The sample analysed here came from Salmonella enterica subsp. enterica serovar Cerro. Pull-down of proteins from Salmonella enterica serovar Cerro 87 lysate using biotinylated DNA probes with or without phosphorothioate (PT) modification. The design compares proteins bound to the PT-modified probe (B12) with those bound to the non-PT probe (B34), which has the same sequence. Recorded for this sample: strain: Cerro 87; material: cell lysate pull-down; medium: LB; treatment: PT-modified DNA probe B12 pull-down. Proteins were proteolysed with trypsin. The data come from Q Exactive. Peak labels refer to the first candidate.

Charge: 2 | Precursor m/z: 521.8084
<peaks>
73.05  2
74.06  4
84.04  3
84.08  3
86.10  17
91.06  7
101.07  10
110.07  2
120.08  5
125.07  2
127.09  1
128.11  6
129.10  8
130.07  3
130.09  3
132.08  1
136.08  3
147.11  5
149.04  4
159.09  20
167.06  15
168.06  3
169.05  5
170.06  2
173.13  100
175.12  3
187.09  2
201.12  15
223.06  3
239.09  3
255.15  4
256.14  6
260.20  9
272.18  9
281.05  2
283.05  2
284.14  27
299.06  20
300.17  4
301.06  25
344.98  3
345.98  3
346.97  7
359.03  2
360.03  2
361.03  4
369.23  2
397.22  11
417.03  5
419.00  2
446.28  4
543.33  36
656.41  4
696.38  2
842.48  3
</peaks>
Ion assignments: 147.11 [y1 +K], 260.20 [y2 +I], 446.28 [y3 +W], 543.33 [y4 +P], 656.41 [y5 +L], 201.12 [b2 +TV], 129.10 [y1-H2O], 130.09 [y1-NH3], 74.06 [a1], 173.13 [a2], 256.14 [internal PW-CO], 272.18 [internal WL-CO], 284.14 [internal PW], 300.17 [internal WL], 397.22 [internal WLP], 84.08 [K-NH3 immonium], 86.10 [L/I immonium], 159.09 [W immonium]
Likeliest peptide: TVWLPWIK
Probability: 99%
Elemental formula: C54H79N11O10
Calculated mass: 1041.6011 Da
Precursor mass error: +1.1 ppm
Share of listed intensity explained: 63%
Cleavages seen: 6 of 7
Order taken from the database: T1-V2